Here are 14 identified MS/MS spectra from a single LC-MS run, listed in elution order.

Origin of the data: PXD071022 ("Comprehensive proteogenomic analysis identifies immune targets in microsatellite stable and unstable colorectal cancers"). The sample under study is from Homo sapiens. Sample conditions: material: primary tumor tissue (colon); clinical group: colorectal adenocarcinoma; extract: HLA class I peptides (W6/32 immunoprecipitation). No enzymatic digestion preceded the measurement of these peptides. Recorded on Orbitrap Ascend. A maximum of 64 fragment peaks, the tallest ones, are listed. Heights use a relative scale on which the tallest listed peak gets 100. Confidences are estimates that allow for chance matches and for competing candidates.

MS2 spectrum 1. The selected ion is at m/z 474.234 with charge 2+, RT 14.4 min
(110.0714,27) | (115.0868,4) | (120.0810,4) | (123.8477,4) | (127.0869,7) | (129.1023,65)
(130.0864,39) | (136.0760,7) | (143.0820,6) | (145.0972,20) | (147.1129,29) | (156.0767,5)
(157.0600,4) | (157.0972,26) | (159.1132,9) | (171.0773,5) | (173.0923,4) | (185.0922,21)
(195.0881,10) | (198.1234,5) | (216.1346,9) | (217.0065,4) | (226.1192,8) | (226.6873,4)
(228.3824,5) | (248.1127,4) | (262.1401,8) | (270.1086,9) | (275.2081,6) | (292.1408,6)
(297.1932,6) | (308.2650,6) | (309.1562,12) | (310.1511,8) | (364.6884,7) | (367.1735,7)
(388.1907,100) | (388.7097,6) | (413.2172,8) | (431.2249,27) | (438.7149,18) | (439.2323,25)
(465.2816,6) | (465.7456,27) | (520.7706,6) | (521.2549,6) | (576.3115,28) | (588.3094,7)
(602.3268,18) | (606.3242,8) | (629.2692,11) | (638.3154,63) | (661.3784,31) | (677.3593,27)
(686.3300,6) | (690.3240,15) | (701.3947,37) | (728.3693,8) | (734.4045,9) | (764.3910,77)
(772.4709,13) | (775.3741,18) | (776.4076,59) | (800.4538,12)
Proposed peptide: ATHGTAFDK - 99%
Ions assigned:
* 147.1129 = y1 +K
* 262.1401 = y2 +D
* 638.3154 = y6
* 775.3741 = y7 +H
* 388.1907 = y7²⁺
* 438.7149 = y8²⁺ +T
* 173.0923 = b2 +AT
* 310.1511 = b3 +H
* 367.1735 = b4 +G
* 686.3300 = b7 +TAF
* 129.1023 = y1-H2O
* 130.0864 = y1-NH3
* 292.1408 = b3-H2O
* 145.0972 = a2
* 110.0714 = H immonium
* 120.0810 = F immonium

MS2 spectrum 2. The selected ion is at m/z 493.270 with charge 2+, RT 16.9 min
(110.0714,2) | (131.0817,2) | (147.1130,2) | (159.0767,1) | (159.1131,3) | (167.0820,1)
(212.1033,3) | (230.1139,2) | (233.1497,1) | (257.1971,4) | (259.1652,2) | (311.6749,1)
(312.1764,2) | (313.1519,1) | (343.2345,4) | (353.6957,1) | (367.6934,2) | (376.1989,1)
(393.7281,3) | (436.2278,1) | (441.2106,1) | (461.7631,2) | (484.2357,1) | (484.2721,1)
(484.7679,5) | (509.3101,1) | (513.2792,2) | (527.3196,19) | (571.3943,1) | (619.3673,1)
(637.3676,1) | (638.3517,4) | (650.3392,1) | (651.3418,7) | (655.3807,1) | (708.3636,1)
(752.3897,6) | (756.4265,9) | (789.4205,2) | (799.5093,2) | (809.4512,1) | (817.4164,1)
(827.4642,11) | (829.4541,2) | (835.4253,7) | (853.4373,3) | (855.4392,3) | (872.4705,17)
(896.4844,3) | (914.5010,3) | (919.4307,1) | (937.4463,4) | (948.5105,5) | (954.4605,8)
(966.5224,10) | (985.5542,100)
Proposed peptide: ASATQPSPVK - 99%
Ions assigned:
* 147.1130 = y1 +K
* 343.2345 = y3 +PV
* 527.3196 = y5 +PS
* 655.3807 = y6 +Q
* 756.4265 = y7 +T
* 827.4642 = y8 +A
* 914.5010 = y9 +S
* 159.0767 = b2 +AS
* 230.1139 = b3 +A
* 509.3101 = y5-H2O
* 637.3676 = y6-H2O
* 638.3517 = y6-NH3
* 809.4512 = y8-H2O
* 896.4844 = y9-H2O
* 212.1033 = b3-H2O
* 313.1519 = b4-H2O
* 441.2106 = b5-H2O
* 131.0817 = a2

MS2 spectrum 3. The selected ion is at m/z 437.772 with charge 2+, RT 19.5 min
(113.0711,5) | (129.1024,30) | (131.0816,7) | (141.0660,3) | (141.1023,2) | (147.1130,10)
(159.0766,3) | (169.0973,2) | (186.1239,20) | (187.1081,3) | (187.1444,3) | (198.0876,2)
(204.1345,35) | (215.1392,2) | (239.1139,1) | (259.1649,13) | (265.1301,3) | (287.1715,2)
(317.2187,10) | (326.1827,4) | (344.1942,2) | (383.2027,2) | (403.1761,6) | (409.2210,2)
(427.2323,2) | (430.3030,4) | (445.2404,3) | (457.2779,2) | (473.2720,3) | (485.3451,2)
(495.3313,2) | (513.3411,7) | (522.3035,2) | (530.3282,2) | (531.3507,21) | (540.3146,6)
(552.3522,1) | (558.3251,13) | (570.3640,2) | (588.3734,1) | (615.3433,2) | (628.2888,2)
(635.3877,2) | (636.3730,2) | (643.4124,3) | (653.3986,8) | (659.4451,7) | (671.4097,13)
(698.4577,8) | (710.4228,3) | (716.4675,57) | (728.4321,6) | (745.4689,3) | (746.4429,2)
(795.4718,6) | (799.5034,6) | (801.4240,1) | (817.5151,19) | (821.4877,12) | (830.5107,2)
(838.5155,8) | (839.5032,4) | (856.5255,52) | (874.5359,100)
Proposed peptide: GTGKTLIGK - 99%
Ions assigned:
* 147.1130 = y1 +K
* 204.1345 = y2 +G
* 317.2187 = y3 +I
* 430.3030 = y4 +L
* 531.3507 = y5 +T
* 659.4451 = y6 +K
* 716.4675 = y7 +G
* 817.5151 = y8 +T
* 159.0766 = b2 +GT
* 344.1942 = b4 +GK
* 445.2404 = b5 +T
* 558.3251 = b6 +L
* 671.4097 = b7 +I
* 728.4321 = b8 +G
* 129.1024 = y1-H2O
* 186.1239 = y2-H2O
* 187.1081 = y2-NH3
* 513.3411 = y5-H2O
* 698.4577 = y7-H2O
* 799.5034 = y8-H2O
* 141.0660 = b2-H2O
* 198.0876 = b3-H2O
* 326.1827 = b4-H2O
* 427.2323 = b5-H2O
* 540.3146 = b6-H2O
* 653.3986 = b7-H2O
* 710.4228 = b8-H2O
* 131.0816 = a2
* 530.3282 = a6
* 643.4124 = a7
* 874.5359 = precursor
* 187.1444 = int. TL-CO
* 215.1392 = int. TL
* 287.1715 = int. TGK

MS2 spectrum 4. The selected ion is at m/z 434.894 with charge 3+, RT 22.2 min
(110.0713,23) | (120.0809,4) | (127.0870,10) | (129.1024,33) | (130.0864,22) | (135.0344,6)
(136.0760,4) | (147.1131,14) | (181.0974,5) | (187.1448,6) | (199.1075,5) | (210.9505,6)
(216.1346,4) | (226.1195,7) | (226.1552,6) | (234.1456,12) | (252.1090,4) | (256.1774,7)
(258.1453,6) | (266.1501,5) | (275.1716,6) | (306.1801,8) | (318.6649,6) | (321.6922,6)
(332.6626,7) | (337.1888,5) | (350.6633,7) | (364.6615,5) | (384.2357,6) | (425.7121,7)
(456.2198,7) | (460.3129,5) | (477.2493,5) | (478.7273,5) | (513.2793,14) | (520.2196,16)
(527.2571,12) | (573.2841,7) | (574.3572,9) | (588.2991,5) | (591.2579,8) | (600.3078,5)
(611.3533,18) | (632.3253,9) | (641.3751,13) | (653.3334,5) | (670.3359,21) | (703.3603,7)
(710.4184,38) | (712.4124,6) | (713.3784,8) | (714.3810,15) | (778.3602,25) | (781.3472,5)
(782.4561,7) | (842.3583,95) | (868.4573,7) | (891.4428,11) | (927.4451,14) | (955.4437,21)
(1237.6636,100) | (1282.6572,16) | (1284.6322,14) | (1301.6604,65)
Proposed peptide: RVQESADELQK - 90%
Ions assigned:
* 147.1131 = y1 +K
* 275.1716 = y2 +Q
* 632.3253 = y5 +DEL
* 703.3603 = y6 +A
* 256.1774 = b2 +RV
* 384.2357 = b3 +Q
* 513.2793 = b4 +E
* 600.3078 = b5 +S
* 129.1024 = y1-H2O
* 130.0864 = y1-NH3
* 258.1453 = y2-NH3
* 120.0809 = b2-NH3²⁺
* 653.3334 = b6-H2O
Probable second peptide in the scan: RSM[Oxidation]EAHNILSK (3+), giving y2 234.1456, y4 460.3129, b4 520.2196, y5 574.3572, b5 591.2579, y7 782.4561, b7 842.3583, b8 955.4437

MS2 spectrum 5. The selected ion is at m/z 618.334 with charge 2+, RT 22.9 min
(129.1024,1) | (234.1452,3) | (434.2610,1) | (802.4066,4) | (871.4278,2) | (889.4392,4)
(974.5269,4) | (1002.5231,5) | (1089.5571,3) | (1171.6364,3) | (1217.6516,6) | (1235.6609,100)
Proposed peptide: RTQSTVESLSK - 90%
Ions assigned:
* 234.1452 = y2 +SK
* 434.2610 = y4 +SL
* 802.4066 = b7
* 889.4392 = b8 +S
* 1002.5231 = b9 +L
* 1089.5571 = b10 +S
* 129.1024 = y1-H2O
* 871.4278 = b8-H2O
* 974.5269 = a9
* 1235.6609 = precursor

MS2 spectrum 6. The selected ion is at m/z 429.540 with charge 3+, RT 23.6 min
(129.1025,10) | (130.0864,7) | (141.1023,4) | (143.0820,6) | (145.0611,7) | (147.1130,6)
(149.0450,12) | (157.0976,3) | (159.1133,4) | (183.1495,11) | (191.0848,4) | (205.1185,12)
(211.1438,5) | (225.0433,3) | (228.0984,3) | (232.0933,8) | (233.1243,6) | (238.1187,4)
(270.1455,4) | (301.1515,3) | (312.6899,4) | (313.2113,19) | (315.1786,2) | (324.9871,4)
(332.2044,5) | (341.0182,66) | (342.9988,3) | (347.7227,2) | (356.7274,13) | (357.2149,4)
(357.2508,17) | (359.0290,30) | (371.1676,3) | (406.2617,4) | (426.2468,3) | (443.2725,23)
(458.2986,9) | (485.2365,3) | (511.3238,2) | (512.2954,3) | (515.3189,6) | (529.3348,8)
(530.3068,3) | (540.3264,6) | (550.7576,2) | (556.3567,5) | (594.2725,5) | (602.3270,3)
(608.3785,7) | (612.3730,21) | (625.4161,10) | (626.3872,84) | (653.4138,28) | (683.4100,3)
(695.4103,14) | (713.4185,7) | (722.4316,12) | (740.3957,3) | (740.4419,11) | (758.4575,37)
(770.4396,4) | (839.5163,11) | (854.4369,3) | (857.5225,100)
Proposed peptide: VSMDNSNKYTK - 90%
Ions assigned:
* 147.1130 = y1 +K
* 740.3957 = y6
* 854.4369 = y7 +N
* 485.2365 = y8²⁺ +D
* 550.7576 = y9²⁺ +M
* 594.2725 = y10²⁺ +S
* 129.1025 = y1-H2O
* 130.0864 = y1-NH3
* 159.1133 = a2
Probable second peptide in the scan: SGSPATPLK (2+), giving b2 145.0611, b3 232.0933, y3 357.2508, y4 458.2986, y5 529.3348, y6 626.3872, y7 713.4185, y8 770.4396

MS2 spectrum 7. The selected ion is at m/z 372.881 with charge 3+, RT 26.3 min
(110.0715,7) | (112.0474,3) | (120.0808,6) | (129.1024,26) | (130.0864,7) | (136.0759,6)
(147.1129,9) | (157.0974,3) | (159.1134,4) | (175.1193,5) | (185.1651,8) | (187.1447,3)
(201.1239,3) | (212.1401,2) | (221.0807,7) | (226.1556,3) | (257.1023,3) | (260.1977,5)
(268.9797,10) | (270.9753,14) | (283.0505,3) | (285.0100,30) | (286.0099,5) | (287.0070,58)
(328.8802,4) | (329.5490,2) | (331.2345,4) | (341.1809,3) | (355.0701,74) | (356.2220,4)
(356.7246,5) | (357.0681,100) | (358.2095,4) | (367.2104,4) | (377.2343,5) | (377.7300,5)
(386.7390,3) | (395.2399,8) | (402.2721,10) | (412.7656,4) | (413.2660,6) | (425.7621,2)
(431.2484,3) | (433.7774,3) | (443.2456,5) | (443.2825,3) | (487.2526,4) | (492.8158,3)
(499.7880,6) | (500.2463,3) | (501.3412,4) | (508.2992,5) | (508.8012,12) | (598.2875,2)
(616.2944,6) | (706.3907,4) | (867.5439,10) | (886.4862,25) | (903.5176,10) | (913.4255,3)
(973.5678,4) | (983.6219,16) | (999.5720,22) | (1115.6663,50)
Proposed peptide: KTQEEVAALK - 90%
Ions assigned:
* 147.1129 = y1 +K
* 260.1977 = y2 +L
* 331.2345 = y3 +A
* 402.2721 = y4 +A
* 501.3412 = y5 +V
* 358.2095 = b3 +KTQ
* 487.2526 = b4 +E
* 616.2944 = b5 +E
* 129.1024 = y1-H2O
* 130.0864 = y1-NH3
* 212.1401 = b2-H2O
* 341.1809 = b3-NH3
* 598.2875 = b5-H2O

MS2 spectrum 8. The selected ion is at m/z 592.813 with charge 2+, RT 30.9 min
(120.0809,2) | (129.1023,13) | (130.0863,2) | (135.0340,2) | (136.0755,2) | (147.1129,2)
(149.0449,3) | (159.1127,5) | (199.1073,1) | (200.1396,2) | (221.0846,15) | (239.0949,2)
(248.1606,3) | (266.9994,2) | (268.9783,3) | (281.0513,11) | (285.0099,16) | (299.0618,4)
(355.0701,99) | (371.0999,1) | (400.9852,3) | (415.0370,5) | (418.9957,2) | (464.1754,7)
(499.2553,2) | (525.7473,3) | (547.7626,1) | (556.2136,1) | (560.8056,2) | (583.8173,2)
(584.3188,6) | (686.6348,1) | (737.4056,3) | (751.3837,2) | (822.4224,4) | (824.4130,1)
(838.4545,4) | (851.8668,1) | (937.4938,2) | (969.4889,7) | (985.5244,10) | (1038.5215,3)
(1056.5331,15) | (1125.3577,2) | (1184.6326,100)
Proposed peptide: KSFAESSSLTK - 90%
Ions assigned:
* 147.1129 = y1 +K
* 248.1606 = y2 +T
* 751.3837 = y7
* 822.4224 = y8 +A
* 969.4889 = y9 +F
* 129.1023 = y1-H2O
* 130.0863 = y1-NH3
* 199.1073 = b2-NH3
* 120.0809 = F immonium
Probable second peptide in the scan: KAFTSSTTLTK (2+), giving b2 200.1396, y7 737.4056, b8 824.4130, y8 838.4545, b9 937.4938, y9 985.5244

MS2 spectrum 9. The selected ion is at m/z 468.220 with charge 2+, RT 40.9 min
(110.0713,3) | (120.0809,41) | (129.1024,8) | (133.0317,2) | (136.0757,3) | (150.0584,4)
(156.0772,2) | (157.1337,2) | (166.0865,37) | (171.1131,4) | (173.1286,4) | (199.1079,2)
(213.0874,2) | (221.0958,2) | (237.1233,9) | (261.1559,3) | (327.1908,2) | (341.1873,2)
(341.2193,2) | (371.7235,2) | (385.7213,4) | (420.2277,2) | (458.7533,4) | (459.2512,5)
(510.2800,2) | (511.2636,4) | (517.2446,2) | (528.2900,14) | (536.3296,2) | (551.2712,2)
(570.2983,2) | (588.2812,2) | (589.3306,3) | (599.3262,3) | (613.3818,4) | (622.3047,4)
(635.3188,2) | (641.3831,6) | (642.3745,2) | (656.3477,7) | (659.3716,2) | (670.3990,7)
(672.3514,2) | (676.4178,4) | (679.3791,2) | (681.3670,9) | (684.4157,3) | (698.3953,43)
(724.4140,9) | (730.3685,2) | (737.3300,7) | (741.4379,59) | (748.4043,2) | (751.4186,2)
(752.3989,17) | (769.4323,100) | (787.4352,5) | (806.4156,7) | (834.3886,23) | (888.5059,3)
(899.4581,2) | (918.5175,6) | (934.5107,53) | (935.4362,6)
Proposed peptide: TPDAMKAAM - 90%
Ions assigned:
* 150.0584 = y1 +M
* 221.0958 = y2 +A
* 420.2277 = y4 +KA
* 551.2712 = y5 +M
* 622.3047 = y6 +A
* 737.3300 = y7 +D
* 834.3886 = y8 +P
* 199.1079 = b2 +TP
* 171.1131 = a2
* 935.4362 = precursor

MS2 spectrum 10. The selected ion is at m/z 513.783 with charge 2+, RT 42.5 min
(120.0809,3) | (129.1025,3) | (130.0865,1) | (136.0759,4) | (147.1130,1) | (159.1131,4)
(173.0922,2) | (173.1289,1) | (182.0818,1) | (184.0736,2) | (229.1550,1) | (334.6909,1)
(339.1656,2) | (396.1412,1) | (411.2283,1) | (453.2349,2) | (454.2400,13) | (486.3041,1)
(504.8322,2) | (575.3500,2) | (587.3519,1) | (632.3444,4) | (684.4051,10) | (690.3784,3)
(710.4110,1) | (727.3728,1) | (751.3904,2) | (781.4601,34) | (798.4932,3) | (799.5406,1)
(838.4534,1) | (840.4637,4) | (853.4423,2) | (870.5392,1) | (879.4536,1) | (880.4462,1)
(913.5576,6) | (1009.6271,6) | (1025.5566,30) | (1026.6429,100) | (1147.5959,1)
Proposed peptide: SVLDITHNK - 90%
Ions assigned:
* 147.1130 = y1 +K
* 727.3728 = y6
* 840.4637 = y7 +L
* 880.4462 = b8
* 129.1025 = y1-H2O
* 130.0865 = y1-NH3
* 159.1131 = a2

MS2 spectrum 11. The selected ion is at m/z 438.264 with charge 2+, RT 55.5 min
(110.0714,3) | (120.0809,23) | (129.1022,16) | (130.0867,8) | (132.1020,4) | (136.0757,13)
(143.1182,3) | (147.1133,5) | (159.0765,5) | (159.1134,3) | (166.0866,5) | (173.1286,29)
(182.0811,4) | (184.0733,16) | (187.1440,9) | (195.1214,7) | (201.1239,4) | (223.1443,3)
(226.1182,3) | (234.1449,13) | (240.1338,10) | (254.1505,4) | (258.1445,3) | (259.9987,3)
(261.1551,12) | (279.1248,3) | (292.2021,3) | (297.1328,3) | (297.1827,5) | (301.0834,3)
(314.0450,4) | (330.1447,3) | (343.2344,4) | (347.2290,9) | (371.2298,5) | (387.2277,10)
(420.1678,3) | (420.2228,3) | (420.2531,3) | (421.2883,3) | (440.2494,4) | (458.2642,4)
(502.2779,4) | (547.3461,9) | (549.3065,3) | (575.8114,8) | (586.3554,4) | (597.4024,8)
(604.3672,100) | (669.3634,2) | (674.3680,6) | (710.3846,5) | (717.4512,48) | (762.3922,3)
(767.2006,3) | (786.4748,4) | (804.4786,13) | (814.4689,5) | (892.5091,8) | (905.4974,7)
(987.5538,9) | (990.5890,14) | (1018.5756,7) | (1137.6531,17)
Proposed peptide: ASLGLSISK - 99%
Ions assigned:
* 147.1133 = y1 +K
* 234.1449 = y2 +S
* 347.2290 = y3 +I
* 547.3461 = y5 +LS
* 604.3672 = y6 +G
* 717.4512 = y7 +L
* 804.4786 = y8 +S
* 159.0765 = b2 +AS
* 129.1022 = y1-H2O
* 130.0867 = y1-NH3
* 586.3554 = y6-H2O
* 786.4748 = y8-H2O
* 254.1505 = b3-H2O
* 240.1338 = int. SLG-H2O
* 258.1445 = int. SLG
* 371.2298 = int. SLGL

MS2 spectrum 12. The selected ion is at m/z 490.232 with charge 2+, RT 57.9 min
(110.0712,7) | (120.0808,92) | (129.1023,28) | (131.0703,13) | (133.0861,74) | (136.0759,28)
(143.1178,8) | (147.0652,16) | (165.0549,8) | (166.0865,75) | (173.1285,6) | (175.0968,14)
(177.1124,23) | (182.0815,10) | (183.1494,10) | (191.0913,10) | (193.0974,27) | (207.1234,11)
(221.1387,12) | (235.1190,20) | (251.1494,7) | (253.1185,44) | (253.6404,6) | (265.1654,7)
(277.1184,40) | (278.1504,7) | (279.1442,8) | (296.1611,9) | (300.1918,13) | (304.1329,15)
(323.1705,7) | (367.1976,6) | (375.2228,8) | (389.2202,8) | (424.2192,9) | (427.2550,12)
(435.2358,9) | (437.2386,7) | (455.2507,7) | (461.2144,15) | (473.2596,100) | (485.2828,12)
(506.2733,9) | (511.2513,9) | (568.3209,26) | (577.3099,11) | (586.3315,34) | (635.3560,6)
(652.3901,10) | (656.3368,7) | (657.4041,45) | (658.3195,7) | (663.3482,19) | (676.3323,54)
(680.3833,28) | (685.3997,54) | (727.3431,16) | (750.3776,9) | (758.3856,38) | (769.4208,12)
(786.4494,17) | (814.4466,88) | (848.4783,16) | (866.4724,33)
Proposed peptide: GVM[Oxidation]PPTQSF - 90%
Ions assigned:
* 166.0865 = y1 +F
* 253.1185 = y2 +S
* 676.3323 = y6
* 304.1329 = b3 +GVM[Oxidation]
* 727.3431 = b7
* 658.3195 = y6-H2O
* 663.3482 = b7-CH4SO
* 750.3776 = b8-CH4SO
* 129.1023 = a2
* 278.1504 = int. PPT-H2O
* 296.1611 = int. PPT
* 424.2192 = int. PPTQ
* 511.2513 = int. PPTQS
* 120.0808 = F immonium
Probable second peptide in the scan: RTVGATVEF (2+), giving b5 485.2828, b6 586.3315, b7 685.3997, b8 814.4466

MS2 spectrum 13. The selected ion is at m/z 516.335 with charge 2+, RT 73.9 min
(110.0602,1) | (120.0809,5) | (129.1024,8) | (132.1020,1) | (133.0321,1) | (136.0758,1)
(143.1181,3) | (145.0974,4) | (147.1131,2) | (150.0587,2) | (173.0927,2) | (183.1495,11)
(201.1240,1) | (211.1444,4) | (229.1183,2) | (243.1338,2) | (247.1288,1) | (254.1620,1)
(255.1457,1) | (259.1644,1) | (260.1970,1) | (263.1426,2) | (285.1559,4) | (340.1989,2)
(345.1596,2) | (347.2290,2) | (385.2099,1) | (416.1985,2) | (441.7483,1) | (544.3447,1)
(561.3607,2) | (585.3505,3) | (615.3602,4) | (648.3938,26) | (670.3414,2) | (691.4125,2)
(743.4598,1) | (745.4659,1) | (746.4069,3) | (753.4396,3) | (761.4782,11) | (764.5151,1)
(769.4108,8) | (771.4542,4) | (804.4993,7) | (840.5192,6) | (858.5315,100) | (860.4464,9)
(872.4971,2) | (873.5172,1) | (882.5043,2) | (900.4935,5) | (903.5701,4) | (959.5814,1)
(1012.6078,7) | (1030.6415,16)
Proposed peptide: KVLFLGNLK - 90%
Ions assigned:
* 147.1131 = y1 +K
* 260.1970 = y2 +L
* 544.3447 = y5 +LGN
* 691.4125 = y6 +F
* 804.4993 = y7 +L
* 903.5701 = y8 +V
* 129.1024 = y1-H2O
* 211.1444 = b2-NH3
* 120.0809 = F immonium
Probable second peptide in the scan: ATPLSTLSLK (2+), giving b2 173.0927, y3 347.2290, y5 561.3607, y6 648.3938, y7 761.4782, y8 858.5315, y9 959.5814

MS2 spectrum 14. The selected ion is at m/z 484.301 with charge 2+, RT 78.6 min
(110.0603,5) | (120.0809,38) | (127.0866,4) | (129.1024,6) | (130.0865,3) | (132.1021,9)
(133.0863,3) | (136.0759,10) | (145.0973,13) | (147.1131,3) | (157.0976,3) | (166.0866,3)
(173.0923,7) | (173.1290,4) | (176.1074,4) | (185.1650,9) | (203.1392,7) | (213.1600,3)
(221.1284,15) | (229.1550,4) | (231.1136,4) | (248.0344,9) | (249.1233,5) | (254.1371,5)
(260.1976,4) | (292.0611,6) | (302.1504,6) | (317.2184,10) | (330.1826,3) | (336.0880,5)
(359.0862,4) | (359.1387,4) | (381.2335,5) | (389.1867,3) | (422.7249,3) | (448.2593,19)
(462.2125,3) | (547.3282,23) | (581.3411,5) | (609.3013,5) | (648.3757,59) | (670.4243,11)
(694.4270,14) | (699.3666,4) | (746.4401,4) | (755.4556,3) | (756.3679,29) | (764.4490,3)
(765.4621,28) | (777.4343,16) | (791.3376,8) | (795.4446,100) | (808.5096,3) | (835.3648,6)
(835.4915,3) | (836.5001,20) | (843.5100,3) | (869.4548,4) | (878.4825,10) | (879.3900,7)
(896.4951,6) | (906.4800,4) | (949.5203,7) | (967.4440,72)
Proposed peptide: VIRPDIAAL - 90%
Ions assigned:
* 132.1021 = y1 +L
* 203.1392 = y2 +A
* 213.1600 = b2 +VI
* 581.3411 = b5 +RPD
* 694.4270 = b6 +I
* 765.4621 = b7 +A
* 836.5001 = b8 +A
* 185.1650 = a2
* 808.5096 = a8
Probable second peptide in the scan: ATFTVMGLK (2+), giving y1 147.1131, b2 173.0923, y2 260.1976, y3 317.2184, y4 448.2593, y5 547.3282, y6 648.3757, y7 795.4446, y8 896.4951